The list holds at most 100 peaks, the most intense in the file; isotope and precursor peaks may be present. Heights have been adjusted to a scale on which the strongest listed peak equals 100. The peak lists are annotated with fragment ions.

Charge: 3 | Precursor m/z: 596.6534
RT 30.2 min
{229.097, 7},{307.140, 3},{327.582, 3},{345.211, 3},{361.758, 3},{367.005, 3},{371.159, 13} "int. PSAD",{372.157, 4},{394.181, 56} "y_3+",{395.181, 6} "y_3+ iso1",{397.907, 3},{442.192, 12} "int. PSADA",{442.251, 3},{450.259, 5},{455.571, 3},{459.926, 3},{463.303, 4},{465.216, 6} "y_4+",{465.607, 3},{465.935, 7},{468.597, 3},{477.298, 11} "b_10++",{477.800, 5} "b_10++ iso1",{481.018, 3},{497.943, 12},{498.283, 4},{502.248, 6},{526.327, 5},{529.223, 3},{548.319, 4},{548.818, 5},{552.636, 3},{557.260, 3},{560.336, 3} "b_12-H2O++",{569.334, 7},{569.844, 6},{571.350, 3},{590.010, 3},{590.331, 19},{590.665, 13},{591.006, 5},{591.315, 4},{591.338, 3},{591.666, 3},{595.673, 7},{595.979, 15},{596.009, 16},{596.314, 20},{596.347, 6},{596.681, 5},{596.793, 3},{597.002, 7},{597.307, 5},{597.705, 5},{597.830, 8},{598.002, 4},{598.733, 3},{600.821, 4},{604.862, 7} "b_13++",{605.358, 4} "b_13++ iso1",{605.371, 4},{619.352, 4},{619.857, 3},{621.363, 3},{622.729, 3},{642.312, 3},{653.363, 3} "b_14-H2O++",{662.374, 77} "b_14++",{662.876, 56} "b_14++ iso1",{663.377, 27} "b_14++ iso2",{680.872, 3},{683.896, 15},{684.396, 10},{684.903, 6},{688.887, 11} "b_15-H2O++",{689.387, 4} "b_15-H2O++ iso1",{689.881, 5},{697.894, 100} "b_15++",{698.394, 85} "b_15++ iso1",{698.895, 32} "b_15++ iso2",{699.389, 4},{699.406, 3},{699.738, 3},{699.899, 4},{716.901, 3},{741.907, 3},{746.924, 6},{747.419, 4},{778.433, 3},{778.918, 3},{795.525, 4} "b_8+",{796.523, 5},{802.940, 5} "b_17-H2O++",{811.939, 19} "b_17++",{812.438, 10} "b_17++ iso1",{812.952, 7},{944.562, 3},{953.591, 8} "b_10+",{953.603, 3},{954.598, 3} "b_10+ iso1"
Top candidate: GGAKRVIISAPSADAPMF, probable
Modifications: none
Elemental formula: C79H130N22O23S
Theoretical neutral mass: 1786.9400 Da
Precursor mass error: -0.9 ppm
Cleavages seen: 6 of 17
Stretches of unproven order: G1-I8, S9-A10, P11-A13, P16-M17

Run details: The specimen is from Mus musculus. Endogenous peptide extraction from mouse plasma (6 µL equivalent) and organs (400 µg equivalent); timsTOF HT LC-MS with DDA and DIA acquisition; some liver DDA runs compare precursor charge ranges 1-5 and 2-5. Sample details: material: cerebellum; extract: endogenous peptide extract. Protease treatment was omitted before the peptides were measured. Instrument: timsTOF HT.